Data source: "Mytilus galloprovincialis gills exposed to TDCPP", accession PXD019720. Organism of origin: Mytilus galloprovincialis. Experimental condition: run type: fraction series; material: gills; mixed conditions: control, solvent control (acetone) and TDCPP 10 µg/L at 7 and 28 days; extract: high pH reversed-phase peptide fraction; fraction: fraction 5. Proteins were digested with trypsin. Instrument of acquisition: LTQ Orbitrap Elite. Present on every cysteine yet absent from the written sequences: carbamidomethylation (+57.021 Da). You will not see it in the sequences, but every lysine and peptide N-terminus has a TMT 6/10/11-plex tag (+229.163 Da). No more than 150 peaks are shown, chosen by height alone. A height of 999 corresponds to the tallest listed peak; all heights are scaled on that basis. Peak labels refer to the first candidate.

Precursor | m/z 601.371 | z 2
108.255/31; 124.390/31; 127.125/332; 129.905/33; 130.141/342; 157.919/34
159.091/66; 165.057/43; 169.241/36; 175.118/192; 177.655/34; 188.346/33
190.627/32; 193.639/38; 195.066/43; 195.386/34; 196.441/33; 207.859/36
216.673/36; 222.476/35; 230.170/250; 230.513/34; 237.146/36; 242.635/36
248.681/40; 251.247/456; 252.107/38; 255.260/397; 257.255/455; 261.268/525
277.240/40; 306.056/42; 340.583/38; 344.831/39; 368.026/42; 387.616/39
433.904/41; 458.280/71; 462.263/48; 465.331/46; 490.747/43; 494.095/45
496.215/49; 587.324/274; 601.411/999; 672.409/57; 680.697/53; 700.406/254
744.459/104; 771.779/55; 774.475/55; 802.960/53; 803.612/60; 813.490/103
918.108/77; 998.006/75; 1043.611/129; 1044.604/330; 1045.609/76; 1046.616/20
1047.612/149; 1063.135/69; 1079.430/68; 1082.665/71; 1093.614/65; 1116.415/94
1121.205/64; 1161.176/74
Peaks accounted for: y1+ (175.118) | y6+ (744.459) | b2+ (458.280) | b3+ (587.324) | b4+ (700.406) | b5+ (813.490) | a4+ (672.409) | tag ion (230.170) | reporter (127.125) | reporter (130.141)
ID: LDEILTLR (good)
Modifications: only the fixed ones
Elemental formula: C51[13C]4H97N12[15N]O16
Theoretical neutral mass: 1200.7281 Da
Intensity explained: 25%
Species: Mytilus galloprovincialis